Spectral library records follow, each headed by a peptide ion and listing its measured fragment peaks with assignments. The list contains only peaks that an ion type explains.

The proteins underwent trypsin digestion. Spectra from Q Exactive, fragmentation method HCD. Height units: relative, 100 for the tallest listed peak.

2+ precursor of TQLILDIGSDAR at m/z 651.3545
(175.119,34) y1,
(230.114,100) b2,
(246.157,42) y2,
(258.145,24) internal-IGS,
(343.198,60) b3,
(618.322,25) y6,
(733.343,25) y7,
(846.430,51) y8,
(959.515,24) y9,
(1072.598,24) y10
Certainty: firm, 99%